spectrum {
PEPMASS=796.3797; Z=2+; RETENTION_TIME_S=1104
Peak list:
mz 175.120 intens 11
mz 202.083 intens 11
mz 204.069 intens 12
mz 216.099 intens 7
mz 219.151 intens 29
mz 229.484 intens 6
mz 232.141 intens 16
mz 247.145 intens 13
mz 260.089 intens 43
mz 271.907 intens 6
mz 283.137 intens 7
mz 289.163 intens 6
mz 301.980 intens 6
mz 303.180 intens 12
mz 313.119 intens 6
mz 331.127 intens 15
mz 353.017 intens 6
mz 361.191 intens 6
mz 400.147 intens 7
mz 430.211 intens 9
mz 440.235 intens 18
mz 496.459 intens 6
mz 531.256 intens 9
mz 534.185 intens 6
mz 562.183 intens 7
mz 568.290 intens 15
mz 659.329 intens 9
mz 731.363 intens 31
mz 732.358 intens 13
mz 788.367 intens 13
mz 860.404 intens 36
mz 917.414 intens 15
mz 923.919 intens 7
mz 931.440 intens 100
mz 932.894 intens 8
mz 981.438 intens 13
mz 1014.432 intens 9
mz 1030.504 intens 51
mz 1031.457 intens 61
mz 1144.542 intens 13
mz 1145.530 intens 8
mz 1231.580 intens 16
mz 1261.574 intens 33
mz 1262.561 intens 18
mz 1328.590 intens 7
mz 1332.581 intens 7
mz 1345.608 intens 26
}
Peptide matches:
1. FVNSINEEQNQNR: 99%
Error: +3.9 ppm; Backbone bonds with an ion: 10 of 12; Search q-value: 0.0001; Order not fixed by the main ion series: F1-V2, N10-Q11
Peak annotations:
y8: 1031.457
a2: 219.151
y11: 1345.608
y10: 1231.580
y7: 917.414
y6: 788.367
y9: 1144.542
b2: 247.145
y1: 175.120
y8-NH3: 1014.432
y4: 531.256
b4-H2O: 430.211
y5: 659.329
y11-NH3: 1328.590
b3: 361.191
y2: 289.163

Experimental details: The sample: organism: Plasmodium falciparum; strain: NF54; extract: streptavidin pull-down of biotinylated proteins; method: nanoLC-MS/MS Orbitrap Exploris 480 DDA positive mode. Proteolytic enzyme: trypsin. The fragmentation method was HCD.